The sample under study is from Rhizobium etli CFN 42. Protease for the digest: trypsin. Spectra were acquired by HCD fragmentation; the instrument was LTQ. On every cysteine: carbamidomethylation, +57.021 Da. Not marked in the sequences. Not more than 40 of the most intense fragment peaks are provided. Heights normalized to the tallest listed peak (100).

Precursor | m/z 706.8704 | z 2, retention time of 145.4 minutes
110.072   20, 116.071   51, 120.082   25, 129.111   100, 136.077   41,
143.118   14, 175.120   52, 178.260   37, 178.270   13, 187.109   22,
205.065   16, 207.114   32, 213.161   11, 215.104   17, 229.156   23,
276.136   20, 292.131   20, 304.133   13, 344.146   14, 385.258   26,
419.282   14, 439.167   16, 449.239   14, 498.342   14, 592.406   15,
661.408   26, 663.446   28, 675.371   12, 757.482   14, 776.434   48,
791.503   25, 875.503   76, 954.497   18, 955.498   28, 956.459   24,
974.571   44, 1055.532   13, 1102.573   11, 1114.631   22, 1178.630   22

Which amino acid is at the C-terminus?
R, arginine.

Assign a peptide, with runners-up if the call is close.
AYGM[Oxidation]VVDYLPIR - 0.99

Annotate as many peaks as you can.
175.120 is y1 +R, 385.258 is y3 +PI, 498.342 is y4 +L, 661.408 is y5 +Y, 776.434 is y6 +D, 875.503 is y7 +V, 974.571 is y8 +V, 1178.630 is y10 +GM[Oxidation], 292.131 is b3 +AYG, 439.167 is b4 +M[Oxidation], 1114.631 is y10-CH4SO, 207.114 is a2, 304.133 is internal GM[Oxidation]V, 136.077 is Y immonium

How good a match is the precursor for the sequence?
Since the calculated m/z is 706.8658, the error works out to +6.6 ppm.

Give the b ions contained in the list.
b3 and b4.

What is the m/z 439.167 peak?
Ion: b4. m/z: 439.167. Corresponds to the first 4 residues (AYGM), charge 1+.